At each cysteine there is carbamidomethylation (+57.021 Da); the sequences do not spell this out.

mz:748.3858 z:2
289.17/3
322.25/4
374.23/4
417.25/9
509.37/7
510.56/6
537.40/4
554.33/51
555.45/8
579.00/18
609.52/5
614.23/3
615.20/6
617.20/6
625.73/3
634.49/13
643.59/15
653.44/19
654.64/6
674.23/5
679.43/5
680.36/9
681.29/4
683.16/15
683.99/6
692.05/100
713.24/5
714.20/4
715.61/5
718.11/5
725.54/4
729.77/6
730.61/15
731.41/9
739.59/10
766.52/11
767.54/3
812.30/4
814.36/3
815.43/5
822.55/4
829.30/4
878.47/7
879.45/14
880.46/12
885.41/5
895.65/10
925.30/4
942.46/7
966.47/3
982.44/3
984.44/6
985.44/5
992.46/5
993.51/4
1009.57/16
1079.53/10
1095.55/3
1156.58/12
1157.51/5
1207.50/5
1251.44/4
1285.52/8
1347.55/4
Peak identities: y2 at 289.17, y3 at 417.25, y4 at 554.33, y5 at 653.44, y6 at 766.52, y7 at 895.65, y8 at 1009.57, y9 at 1156.58, y9 2+ at 579.00, y10 at 1285.52, y10 2+ at 643.59, y11 2+ at 692.05, b6 at 730.61, b8 at 942.46, b9 at 1079.53, b10 at 1207.50, y4-NH3 at 537.40, y7-NH3 at 878.47, y8-NH3 at 992.46, y10-H2O 2+ at 634.49, y11-H2O 2+ at 683.16, b3-H2O at 322.25, b6-NH3 at 713.24, a7 at 815.43, precursor-H2O 2+ at 739.59, y4 isotope at 555.45, y5 isotope at 654.64, b6 isotope at 731.41, y6 isotope at 767.54, y8-NH3 isotope at 993.51, y9 isotope at 1157.51
Possible peptides: {"IPEFNELVHQNR": 0.99}
Formula: C66H102N20O20
Precursor error: -0.6 ppm
Explained intensity: 71%

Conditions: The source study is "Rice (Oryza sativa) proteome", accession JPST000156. The material is from Oryza sativa. Experimental condition: material: undifferentiated cultured cells; extract: tryptic digest. Proteins were digested with trypsin. Spectra were acquired on LTQ Orbitrap. Fragment m/z values are accurate only to about 0.5.